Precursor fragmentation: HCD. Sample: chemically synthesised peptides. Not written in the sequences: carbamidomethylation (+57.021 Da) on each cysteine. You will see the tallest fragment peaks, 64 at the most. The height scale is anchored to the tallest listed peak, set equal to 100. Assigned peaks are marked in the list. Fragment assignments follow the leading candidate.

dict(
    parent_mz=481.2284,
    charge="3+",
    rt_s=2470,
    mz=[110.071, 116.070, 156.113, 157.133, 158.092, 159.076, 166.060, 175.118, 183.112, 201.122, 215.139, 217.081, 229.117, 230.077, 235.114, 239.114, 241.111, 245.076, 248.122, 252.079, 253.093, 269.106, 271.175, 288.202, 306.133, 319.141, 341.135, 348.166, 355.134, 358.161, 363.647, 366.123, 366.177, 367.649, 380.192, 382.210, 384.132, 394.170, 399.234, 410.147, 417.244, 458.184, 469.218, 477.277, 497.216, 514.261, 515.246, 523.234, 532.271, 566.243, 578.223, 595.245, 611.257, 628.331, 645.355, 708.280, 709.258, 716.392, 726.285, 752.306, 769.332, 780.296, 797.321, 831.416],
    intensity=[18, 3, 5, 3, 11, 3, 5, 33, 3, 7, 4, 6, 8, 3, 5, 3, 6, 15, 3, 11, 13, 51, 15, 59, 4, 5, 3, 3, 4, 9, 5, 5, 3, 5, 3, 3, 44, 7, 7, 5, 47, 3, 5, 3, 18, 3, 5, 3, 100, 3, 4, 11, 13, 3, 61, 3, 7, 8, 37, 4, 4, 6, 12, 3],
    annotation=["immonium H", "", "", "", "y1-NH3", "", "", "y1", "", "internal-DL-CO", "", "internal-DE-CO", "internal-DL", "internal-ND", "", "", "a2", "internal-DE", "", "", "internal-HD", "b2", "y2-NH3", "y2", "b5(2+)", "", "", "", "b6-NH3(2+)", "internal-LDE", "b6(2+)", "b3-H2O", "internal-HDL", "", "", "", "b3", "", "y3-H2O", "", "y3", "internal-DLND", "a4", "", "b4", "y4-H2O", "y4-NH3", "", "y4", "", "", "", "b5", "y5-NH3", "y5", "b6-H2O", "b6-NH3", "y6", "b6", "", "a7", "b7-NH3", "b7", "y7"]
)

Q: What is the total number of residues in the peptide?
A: 12 amino acid residues.

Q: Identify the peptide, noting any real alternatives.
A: MHDLNDALDELR [99%]

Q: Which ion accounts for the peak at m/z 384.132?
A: The ion b3 accounts for m/z 384.132: the first 3 residues (MHD), charge 1+.

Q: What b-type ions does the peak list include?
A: b2, b3, b4, b5, b6 and b7.